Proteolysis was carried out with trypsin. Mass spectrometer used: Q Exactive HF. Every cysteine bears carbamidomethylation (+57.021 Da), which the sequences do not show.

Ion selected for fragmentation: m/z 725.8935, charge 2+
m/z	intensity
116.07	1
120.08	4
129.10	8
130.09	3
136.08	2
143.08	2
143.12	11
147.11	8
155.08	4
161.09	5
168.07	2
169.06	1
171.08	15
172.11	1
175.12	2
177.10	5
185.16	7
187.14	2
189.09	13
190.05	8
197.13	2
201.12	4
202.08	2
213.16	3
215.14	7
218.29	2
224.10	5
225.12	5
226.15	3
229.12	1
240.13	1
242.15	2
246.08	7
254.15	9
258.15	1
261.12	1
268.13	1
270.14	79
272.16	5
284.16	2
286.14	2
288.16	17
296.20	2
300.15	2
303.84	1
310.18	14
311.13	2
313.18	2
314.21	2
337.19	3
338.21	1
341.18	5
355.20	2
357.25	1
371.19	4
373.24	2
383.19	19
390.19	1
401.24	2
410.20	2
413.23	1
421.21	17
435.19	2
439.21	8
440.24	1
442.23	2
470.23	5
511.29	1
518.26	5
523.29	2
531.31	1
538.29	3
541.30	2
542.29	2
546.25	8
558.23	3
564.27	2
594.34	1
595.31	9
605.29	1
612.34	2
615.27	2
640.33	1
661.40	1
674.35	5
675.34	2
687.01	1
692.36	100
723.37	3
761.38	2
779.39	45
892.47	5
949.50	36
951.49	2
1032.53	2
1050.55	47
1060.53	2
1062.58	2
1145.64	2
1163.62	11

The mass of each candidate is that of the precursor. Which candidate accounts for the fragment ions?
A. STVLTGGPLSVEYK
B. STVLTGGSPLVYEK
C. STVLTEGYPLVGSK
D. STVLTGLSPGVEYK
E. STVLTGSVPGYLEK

D.

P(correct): 0.99
Explained peaks:
y(1)-H2O	129.10
y(1)-NH3	130.09
Y immonium	136.08
y(1)	147.11
PG internal	155.08
a(2)	161.09
b(2)-H2O	171.08
VL-CO internal	185.16
LT-CO internal	187.14
b(2)	189.09
LT-H2O internal	197.13
TV internal	201.12
VL internal	213.16
LT internal	215.14
VE internal	229.12
GLS-H2O internal	240.13
PGV internal	254.15
GLS internal	258.15
GVE-H2O internal	268.13
b(3)-H2O	270.14
LTG internal	272.16
GVE internal	286.14
b(3)	288.16
TVL-H2O internal	296.20
y(2)	310.18
TVL internal	314.21
SPGV internal	341.18
GLSP internal	355.20
a(4)	373.24
PGVE internal	383.19
y(7)^2	390.19
b(4)	401.24
y(3)-H2O	421.21
y(3)	439.21
y(4)	538.29
b(6)-H2O	541.30
PGVEY internal	546.25
y(5)	595.31
y(6)-H2O	674.35
y(6)-NH3	675.34
y(6)	692.36
y(7)-H2O	761.38
y(7)	779.39
y(8)	892.47
y(9)	949.50
y(10)-H2O	1032.53
y(10)	1050.55
y(11)-H2O	1145.64
y(11)	1163.62